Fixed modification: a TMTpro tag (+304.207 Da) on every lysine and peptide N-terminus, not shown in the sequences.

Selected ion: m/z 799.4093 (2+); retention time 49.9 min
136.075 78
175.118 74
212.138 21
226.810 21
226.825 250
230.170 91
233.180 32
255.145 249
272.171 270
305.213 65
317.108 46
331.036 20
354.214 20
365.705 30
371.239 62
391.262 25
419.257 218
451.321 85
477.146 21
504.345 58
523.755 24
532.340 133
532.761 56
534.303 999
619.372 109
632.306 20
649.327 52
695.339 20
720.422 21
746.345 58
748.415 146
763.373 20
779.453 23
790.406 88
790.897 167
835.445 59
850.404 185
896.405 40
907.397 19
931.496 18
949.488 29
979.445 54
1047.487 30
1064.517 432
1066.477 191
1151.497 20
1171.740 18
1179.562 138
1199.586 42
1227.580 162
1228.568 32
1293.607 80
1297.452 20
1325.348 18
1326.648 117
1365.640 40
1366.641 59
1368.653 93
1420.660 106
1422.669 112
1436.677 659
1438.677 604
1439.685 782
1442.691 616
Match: NLSESNDYVPR
Match confidence: 99%
Mods: only the fixed ones; Elemental formula: C62[13C]7H109N17[15N]2O24; Matched intensity: 52%; Bond coverage: 10 of 10; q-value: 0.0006; Measured neutral mass: 1596.804 Da
Assigned peaks: 136.08 [imm Y] | 175.12 [y1] | 255.15 [y2-NH3] | 272.17 [y2] | 305.21 [cleaved tag] | 317.11 [int(SND)] | 354.21 [y3-NH3] | 371.24 [y3] | 391.26 [a1] | 419.26 [b1] | 504.35 [a2] | 532.34 [b2] | 534.30 [y4] | 619.37 [b3] | 632.31 [y5-NH3] | 649.33 [y5] | 720.42 [a4] | 746.35 [y6-NH3] | 748.42 [b4] | 763.37 [y6] | 790.41 [precursor-H2O²⁺] | 790.90 [precursor-NH3²⁺] | 835.45 [b5] | 850.40 [y7] | 949.49 [b6] | 979.45 [y8] | 1047.49 [b7-NH3] | 1064.52 [b7] | 1066.48 [y9] | 1179.56 [y10] | 1199.59 [a8] | 1227.58 [b8] | 1326.65 [b9]

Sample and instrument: The sample was digested using trypsin. What were the spectra measured on? Orbitrap Fusion Lumos.